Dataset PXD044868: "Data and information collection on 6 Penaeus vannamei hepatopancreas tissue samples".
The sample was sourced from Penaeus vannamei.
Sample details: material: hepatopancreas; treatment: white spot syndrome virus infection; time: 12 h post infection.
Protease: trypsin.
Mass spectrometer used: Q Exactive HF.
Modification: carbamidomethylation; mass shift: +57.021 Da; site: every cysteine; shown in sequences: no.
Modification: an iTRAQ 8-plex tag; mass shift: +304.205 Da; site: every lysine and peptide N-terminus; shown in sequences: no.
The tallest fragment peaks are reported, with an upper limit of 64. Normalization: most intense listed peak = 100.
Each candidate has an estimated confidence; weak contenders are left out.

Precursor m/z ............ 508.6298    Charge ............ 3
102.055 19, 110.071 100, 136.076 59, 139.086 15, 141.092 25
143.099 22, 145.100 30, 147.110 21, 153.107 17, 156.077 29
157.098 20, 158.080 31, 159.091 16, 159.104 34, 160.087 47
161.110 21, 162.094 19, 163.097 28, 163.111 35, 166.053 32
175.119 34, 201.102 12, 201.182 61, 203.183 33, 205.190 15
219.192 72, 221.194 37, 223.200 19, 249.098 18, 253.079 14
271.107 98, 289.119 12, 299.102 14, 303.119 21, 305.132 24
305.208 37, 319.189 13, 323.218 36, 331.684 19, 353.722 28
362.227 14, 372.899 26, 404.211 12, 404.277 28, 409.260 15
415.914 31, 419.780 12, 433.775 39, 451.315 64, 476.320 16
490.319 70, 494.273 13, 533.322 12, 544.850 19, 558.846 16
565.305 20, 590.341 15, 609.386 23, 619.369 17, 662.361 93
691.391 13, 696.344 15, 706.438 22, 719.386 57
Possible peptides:
1. VEGEVPTGK | strong
Calculated mass: 1522.8816 Da; Share of listed intensity explained: 15%; Measured neutral mass: 1522.868 Da
Annotated peaks:
ion	m/z
imm E	102.055
y4^2	353.722
b1	404.277
y1	451.315
b2	533.322
b3	590.341
y3	609.386
a4	691.391
y4	706.438
b4	719.386